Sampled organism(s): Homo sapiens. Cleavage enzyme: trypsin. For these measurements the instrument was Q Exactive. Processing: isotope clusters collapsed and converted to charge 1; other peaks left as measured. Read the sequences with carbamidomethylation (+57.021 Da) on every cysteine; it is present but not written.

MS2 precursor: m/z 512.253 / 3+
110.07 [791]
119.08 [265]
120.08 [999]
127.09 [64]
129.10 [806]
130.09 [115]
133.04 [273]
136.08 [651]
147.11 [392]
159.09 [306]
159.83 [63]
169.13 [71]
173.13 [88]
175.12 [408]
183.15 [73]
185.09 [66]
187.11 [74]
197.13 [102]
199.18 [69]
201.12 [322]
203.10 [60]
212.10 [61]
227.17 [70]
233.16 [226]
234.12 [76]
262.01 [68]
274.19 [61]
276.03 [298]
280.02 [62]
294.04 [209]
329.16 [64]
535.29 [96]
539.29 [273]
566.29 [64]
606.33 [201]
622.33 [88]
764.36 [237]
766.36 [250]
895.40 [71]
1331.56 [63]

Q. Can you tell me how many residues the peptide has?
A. Its length is 13 residues.

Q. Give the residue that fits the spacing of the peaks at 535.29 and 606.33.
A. Subtraction gives 71.04, which matches the residue mass of alanine (A) (71.04).

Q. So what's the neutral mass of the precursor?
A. Taking the proton mass 1.00728 off the m/z and then multiplying by 3 gives 1533.737 Da.

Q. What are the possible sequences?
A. GRDPLTECANFVR (99%)

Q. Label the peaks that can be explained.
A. 120.08 F immonium | 175.12 y1 | 539.29 b5 | 133.04 C(cam) immonium | 766.36 y6 | 606.33 y5 | 535.29 y4 | 622.33 b6-H2O | 895.40 y7 | 329.16 b3 | 274.19 y2

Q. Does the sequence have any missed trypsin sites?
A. No cut occurred after R2, so the count is 1.